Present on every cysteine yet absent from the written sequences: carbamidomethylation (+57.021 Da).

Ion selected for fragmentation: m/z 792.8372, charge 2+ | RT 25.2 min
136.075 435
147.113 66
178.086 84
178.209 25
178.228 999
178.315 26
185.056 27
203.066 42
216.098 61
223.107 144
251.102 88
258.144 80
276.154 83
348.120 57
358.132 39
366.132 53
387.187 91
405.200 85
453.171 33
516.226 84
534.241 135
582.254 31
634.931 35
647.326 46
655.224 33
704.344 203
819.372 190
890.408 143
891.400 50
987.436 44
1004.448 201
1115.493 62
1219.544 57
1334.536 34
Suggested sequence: YSDSQNADGIEEEK
How sure: almost certain, 99%
Other candidates: none found
Mods: none; Precursor error: +0.7 ppm; Bond coverage: 11 of 13; Observed mass: 1583.660 Da; Residues whose order the peaks leave open: Y1-S2, S4-Q5
Peak labels:
136.075 435 imm(Y)
147.113 66 y_1
178.086 84 n/a
178.209 25 n/a
178.228 999 n/a
178.315 26 n/a
185.056 27 internal-SD-H2O
203.066 42 internal-SD
216.098 61 internal-SQ
223.107 144 a_2
251.102 88 b_2
258.144 80 y_2-H2O
276.154 83 y_2
348.120 57 b_3-H2O
358.132 39 internal-NADG
366.132 53 b_3
387.187 91 y_3-H2O
405.200 85 y_3
453.171 33 n/a
516.226 84 y_4-H2O
534.241 135 y_4
582.254 31 n/a
634.931 35 n/a
647.326 46 y_5
655.224 33 n/a
704.344 203 y_6
819.372 190 y_7
890.408 143 y_8
891.400 50 n/a
987.436 44 y_9-NH3
1004.448 201 y_9
1115.493 62 y_10-NH3
1219.544 57 y_11
1334.536 34 n/a

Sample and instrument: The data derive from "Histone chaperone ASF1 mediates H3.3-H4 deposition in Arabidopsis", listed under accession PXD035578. The material is from Arabidopsis thaliana. Experimental condition: strain: Col-0; method: IP-MS, 140 min gradient, Orbitrap. The protease used was trypsin. The fragments were produced by HCD.